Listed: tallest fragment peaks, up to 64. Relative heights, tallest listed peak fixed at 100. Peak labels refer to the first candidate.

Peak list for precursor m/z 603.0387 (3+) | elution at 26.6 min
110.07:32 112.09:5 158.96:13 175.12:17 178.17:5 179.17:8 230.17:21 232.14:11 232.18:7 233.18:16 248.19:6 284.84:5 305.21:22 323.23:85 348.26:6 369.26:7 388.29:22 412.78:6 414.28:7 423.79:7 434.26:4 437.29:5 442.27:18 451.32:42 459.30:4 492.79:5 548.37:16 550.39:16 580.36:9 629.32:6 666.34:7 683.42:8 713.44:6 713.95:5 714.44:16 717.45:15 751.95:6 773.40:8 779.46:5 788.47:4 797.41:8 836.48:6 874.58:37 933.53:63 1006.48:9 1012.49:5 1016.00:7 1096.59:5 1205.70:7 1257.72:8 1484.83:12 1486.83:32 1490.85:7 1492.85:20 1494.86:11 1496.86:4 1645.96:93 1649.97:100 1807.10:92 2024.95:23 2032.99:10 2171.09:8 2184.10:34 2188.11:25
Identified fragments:
| m/z | ion |
|---|---|
| 451.32 | y1 |
| 550.39 | y2 |
| 779.46 | y5 |
| 836.48 | y6 |
| 933.53 | y7 |
| 683.42 | y8^2+ |
| 442.27 | b1 |
| 874.58 | b2 |
| 1257.72 | b7 |
| 414.28 | a1 |
| 1807.10 | parent |
| 110.07 | imm. H |
| 305.21 | cleaved tag |
Likeliest peptide: [TMTpro]-HK[TMTpro]PGGGDVK[TMTpro]
Conf.: firm, 99%
Runners-up: nothing close
Mods: a TMTpro tag on the N-terminus, a TMTpro tag on K2 and a TMTpro tag on K9; Monoisotopic mass: 1806.0934 Da; Precursor mass error: +0.5 ppm; Bonds covered: 6 of 8; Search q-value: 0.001; Protein's organism: Rattus norvegicus; Neutral mass: 1806.094 Da; Order not shown by the fragments: G5-D7

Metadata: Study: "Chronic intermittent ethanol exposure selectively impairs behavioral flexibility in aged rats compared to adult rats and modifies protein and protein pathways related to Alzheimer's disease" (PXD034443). Organism of origin: Rattus norvegicus. Sample conditions: material: hippocampus; time: aged (70 weeks old at start); tmt mix: ethanol gavage and water gavage rats; fraction: 11. Proteins were cut into peptides with trypsin. The spectra were recorded on Q Exactive HF.